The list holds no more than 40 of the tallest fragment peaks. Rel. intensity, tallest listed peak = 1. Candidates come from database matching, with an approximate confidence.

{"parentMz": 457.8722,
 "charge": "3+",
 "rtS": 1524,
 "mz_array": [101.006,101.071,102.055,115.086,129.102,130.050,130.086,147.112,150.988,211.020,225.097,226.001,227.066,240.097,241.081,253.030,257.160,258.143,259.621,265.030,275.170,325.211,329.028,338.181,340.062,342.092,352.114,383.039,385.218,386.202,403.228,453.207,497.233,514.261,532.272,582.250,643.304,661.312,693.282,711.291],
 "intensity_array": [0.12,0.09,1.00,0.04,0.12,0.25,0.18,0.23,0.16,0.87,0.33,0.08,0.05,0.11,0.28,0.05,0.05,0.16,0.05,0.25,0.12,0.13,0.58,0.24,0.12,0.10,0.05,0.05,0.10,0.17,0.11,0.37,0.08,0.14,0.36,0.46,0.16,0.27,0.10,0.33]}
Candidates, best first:
  SHLDEEEEQQK, firm, 99%
Modified residues: none | Chemical formula: C55H86N16O25 | Monoisotopic mass: 1370.5950 Da | Intensity explained: 60% | Bond coverage: 9 of 10
Matched peaks: 147.112 is y1, 275.170 is y2, 403.228 is y3, 532.272 is y4, 661.312 is y5, 225.097 is b2, 338.181 is b3, 453.207 is b4, 582.250 is b5, 711.291 is b6, 129.102 is y1-H2O, 130.086 is y1-NH3, 257.160 is y2-H2O, 258.143 is y2-NH3, 385.218 is y3-H2O, 386.202 is y3-NH3, 514.261 is y4-H2O, 643.304 is y5-H2O, 693.282 is b6-H2O, 101.071 is Q immonium, 102.055 is E immonium

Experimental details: Species: Homo sapiens. Recorded for this sample: material: cells; strain: 143B.TK- and its rho0 derivative (mixed); method: SILAC labelling, Q Exactive; silac mix: rho0 cells versus parental 143B.TK- cells; fraction: pH 4. Protease for the digest: trypsin. Peptides were fragmented with HCD.